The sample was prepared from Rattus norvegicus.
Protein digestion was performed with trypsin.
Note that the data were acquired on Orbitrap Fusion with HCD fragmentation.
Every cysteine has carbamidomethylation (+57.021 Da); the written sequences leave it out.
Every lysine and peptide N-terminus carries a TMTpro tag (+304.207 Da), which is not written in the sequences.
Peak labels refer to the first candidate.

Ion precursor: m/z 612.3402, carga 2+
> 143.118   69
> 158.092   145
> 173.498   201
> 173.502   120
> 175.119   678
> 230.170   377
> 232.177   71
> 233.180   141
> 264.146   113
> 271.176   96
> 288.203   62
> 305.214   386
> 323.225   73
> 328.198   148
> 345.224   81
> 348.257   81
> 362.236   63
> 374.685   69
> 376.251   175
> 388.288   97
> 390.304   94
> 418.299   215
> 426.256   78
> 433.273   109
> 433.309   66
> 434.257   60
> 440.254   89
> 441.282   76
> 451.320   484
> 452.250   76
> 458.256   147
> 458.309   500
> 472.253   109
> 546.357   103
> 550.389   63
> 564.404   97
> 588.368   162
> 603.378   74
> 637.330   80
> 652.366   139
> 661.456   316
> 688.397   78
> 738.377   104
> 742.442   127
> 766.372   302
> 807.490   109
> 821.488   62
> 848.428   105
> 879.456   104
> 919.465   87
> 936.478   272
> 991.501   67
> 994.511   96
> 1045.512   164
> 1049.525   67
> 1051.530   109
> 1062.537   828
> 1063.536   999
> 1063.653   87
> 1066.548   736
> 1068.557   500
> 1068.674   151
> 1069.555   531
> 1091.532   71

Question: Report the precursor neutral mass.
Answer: The value is 1222.666 Da, the product of (m/z − 1.00728) and 2.

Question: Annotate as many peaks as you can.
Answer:
* 175.119 = y1
* 288.203 = y2
* 345.224 = y3
* 458.309 = y4
* 688.397 = y6
* 848.428 = y7
* 376.251 = b1
* 637.330 = b3
* 766.372 = b4
* 879.456 = b5
* 936.478 = b6
* 158.092 = y1-NH3
* 271.176 = y2-NH3
* 328.198 = y3-NH3
* 441.282 = y4-NH3
* 348.257 = a1
* 738.377 = a4
* 305.214 = intact tag

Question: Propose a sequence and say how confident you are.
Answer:
1. ACTELGIR	firm, 99%

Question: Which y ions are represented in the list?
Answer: y1, y2, y3, y4, y6 and y7.

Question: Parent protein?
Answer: Pyruvate carboxylase, mitochondrial (Pc, P52873), residues 55 to 62.

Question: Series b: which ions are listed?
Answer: b1, b3, b4, b5 and b6.